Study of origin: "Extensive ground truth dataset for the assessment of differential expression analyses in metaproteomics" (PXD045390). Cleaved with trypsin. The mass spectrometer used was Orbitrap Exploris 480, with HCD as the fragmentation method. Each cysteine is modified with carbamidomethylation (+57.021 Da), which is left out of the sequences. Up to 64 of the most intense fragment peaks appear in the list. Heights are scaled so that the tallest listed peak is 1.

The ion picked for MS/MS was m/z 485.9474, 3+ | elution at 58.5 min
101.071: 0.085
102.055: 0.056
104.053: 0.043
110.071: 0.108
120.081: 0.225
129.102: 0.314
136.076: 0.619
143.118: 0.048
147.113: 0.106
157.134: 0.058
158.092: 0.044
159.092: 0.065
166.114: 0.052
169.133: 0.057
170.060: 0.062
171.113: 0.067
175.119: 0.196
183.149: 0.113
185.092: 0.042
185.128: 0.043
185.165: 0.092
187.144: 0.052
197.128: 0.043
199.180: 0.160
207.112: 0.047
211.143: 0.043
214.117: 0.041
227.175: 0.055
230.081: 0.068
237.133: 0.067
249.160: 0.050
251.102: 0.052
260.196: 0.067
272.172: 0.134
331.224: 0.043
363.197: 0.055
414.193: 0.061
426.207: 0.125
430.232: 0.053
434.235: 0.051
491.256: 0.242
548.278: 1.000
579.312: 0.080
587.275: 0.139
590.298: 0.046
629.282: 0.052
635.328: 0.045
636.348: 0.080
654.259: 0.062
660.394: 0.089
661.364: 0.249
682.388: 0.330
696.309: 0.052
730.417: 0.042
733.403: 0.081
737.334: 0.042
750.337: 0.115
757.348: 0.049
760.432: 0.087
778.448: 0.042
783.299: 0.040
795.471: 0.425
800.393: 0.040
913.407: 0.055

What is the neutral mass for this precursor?
(m/z − 1.00728) × 3 = 1454.820 Da.

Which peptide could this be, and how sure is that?
- TGNKPIALLGGATSR [confident, 99%]

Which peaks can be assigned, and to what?
y(1)-NH3+ (158.09), y(1)+ (175.12), y(3)+ (363.20), y(4)+ (434.24), y(5)+ (491.26), y(6)+ (548.28), y(7)+ (661.36), b(7)+ (682.39), b(8)-NH3+ (778.45), b(8)+ (795.47)